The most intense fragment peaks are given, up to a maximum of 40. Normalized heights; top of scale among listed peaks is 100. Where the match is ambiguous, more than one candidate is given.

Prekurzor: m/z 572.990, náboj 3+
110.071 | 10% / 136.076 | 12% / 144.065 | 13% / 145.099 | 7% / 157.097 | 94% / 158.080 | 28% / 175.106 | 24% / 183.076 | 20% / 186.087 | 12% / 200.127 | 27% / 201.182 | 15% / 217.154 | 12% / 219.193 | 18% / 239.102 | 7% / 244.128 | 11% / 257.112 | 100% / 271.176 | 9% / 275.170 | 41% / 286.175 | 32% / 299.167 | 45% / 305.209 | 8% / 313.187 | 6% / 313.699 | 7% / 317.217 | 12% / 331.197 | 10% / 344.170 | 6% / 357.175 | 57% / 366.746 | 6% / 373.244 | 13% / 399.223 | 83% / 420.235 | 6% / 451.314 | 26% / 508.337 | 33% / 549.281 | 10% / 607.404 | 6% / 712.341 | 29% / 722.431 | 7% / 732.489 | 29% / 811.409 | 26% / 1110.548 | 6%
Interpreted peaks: y1 (451.314); y2 (508.337); y3 (607.404); y4 (722.431); b1 (420.235); b2 (549.281); b3 (712.341); b4 (811.409); b7 (1110.548); Y immonium (136.076); tag ion (305.209)
Sequence: (+304.21)-DEYVLADVGK(+304.21) [almost certain]
Formula: C63[13C]14H125N17[15N]2O24
Calculated mass: 1715.9555 Da
Matched intensity: 18%
Bonds covered: 8 of 9
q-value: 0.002
Precursor neutral mass: 1715.948 Da
Order taken from the database: L5-A6

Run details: Biological source: Penaeus vannamei. Conditions of this sample: material: hepatopancreas; treatment: white spot syndrome virus infection; time: 12 h post infection. Peptides were generated by digestion with trypsin. The mass spectrometer used for acquisition was Q Exactive HF.